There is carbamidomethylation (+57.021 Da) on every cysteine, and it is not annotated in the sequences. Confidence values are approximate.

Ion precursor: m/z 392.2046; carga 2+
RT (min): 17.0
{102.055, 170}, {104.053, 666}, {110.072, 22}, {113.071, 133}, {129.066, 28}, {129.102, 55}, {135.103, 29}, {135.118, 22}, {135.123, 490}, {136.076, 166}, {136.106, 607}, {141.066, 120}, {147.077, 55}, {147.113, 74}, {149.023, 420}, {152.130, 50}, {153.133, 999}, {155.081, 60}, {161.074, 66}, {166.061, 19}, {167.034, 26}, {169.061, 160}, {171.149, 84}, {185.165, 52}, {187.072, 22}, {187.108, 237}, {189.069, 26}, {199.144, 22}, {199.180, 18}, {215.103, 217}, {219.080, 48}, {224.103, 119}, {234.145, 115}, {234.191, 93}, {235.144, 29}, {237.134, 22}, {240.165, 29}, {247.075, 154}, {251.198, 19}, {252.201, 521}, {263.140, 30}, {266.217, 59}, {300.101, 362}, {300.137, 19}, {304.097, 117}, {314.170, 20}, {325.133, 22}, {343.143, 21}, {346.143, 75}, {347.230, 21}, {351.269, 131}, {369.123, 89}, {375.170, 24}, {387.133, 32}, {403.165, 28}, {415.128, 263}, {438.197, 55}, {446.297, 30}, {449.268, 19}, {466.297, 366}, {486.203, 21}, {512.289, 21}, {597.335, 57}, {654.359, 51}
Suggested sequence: EGMDVVK[+6.0201] (99%)
Modifications: a heavy SILAC label on K7 | Molecular formula: C26[13C]6H56N8O12S | Calculated monoisotopic mass: 782.3940 Da | Precursor error: +0.9 ppm | Share of listed intensity explained: 74% | Bonds covered: 6 of 6 | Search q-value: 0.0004 | From protein: Peptidyl-prolyl cis-trans isomerase F, mitochondrial (Ppif, Q99KR7) | Residues: 175-181 | Neutral mass: 782.395 Da | Order not shown by the fragments: none
What each peak is: y1 at 153.13, y2 at 252.20, y3 at 351.27, y4 at 466.30, y5 at 597.34, y6 at 654.36, b2 at 187.07, y1-H2O at 135.12, y1-NH3 at 136.11, y2-H2O at 234.19, y4-NH3 at 449.27, b2-H2O at 169.06, b3-H2O at 300.10, b4-H2O at 415.13, a1 at 102.06, internal GM-CO at 161.07, internal VV-CO at 171.15, internal DV-CO at 187.11, internal GM at 189.07, internal VV at 199.14, internal DV at 215.10, internal MD-CO at 219.08, internal MD at 247.08, internal GMD at 304.10, internal DVV at 314.17, internal MDV at 346.14, internal GMDV at 403.17, M immonium at 104.05

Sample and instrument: The material is from Mus musculus. The protein sample was treated with trypsin for digestion. Fragmented by HCD.